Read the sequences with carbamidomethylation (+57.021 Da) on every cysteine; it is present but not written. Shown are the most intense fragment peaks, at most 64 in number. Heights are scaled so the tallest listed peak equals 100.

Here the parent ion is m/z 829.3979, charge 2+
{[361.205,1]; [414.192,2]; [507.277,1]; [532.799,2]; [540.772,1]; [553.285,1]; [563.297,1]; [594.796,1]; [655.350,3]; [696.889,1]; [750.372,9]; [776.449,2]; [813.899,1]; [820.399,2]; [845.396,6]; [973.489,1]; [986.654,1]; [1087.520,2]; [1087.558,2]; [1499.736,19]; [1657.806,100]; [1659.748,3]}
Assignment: SAPESVNKPEEEWR - 90%
Modified residues: none | Theoretical neutral mass: 1656.7744 Da | Mass error: +4.1 ppm | Share of listed intensity explained: 87% | Bonds covered: 4 of 13 | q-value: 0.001 | Precursor neutral mass: 1656.781 Da | Specificity: one end was not made by the enzyme
Peak identities:
y2: 361.205
int PESVNK: 655.350
y12²⁺: 750.372
p-H2O²⁺: 820.399
y6: 845.396
y7: 973.489
y12: 1499.736
p: 1657.806

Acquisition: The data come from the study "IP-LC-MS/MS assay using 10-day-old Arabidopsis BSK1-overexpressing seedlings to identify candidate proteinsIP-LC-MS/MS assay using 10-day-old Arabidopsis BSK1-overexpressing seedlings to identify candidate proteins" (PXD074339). Sample: Arabidopsis thaliana. Experimental condition: material: seedlings; time: 10 days; extract: anti-GFP immunoprecipitation. Protein digestion was performed with trypsin. Data were collected with CID fragmentation on timsTOF Pro.